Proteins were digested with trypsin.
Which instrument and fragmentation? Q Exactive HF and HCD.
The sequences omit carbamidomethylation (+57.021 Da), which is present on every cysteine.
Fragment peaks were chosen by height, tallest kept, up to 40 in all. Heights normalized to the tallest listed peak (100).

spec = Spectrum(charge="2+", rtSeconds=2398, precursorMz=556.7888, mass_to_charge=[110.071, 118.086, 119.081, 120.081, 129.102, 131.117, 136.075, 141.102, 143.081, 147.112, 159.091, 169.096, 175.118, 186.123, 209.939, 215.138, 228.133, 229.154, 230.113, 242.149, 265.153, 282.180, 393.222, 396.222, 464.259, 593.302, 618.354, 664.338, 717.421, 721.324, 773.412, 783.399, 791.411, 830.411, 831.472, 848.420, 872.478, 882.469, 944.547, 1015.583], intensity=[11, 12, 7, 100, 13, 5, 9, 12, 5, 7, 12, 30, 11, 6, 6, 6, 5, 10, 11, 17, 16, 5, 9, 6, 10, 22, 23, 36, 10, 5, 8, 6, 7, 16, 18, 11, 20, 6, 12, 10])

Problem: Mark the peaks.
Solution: {"y1": 118.086, "y2": 265.153, "b2": 143.081, "b4": 393.222, "b5": 464.259, "b6": 593.302, "b7": 664.338, "b9": 848.420, "b9-H2O": 830.411, "internal AP-CO": 141.102, "internal AP": 169.096, "H immonium": 110.071, "F immonium": 120.081}

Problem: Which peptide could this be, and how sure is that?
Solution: AAIHAEAPSFV - 99%